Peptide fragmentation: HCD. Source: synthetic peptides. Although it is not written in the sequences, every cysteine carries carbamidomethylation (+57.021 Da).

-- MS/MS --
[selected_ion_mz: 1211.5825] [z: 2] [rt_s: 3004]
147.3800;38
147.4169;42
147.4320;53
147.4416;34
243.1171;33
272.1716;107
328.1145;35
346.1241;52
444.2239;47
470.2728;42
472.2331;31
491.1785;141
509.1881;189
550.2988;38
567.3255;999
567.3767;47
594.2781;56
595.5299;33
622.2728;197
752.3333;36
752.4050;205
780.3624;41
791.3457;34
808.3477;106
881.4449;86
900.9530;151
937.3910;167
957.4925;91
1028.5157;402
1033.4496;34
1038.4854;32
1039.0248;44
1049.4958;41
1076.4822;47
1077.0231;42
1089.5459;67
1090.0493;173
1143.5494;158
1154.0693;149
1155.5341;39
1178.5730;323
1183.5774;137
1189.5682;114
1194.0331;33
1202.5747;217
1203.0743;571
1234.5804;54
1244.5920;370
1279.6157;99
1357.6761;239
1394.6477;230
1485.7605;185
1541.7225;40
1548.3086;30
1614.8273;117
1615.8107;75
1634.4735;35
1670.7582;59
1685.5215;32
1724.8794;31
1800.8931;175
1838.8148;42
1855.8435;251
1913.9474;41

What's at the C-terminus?
R, arginine.

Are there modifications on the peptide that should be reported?
No, none.

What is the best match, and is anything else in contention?
DETYIWEKITDFEGQPPTPR
Estimated probability: 99%

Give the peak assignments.
- 272.1716: y2+
- 328.1145: b3-H2O+
- 346.1241: b3+
- 444.2239: int WEK
- 470.2728: y4+
- 491.1785: b4-H2O+
- 509.1881: b4+
- 550.2988: y5-NH3+
- 567.3255: y5+
- 594.2781: a5+
- 622.2728: b5+
- 752.4050: y7+
- 808.3477: b6+
- 881.4449: y8+
- 900.9530: y15++
- 937.3910: b7+
- 957.4925: y16++
- 1028.5157: y9+
- 1039.0248: y17++
- 1089.5459: y18++
- 1143.5494: y10+
- 1154.0693: y19++
- 1178.5730: b9+
- 1202.5747: p-H2O++
- 1203.0743: p-NH3++
- 1244.5920: y11+
- 1279.6157: b10+
- 1357.6761: y12+
- 1394.6477: b11+
- 1485.7605: y13+
- 1541.7225: b12+
- 1614.8273: y14+
- 1670.7582: b13+
- 1800.8931: y15+
- 1838.8148: b15-NH3+
- 1855.8435: b15+

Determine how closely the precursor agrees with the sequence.
m/z calculated: 1211.5817. Resulting error: +0.7 ppm.

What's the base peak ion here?
Ion: y5+. m/z: 567.3255. Corresponds to the last 5 residues (PPTPR), charge 1+.

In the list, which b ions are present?
b3, b4, b5, b6, b7, b9, b10, b11, b12, b13 and b15.

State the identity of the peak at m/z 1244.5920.
m/z: 1244.5920 | Ion: y11+ | Description: the last 11 residues (TDFEGQPPTPR), charge 1+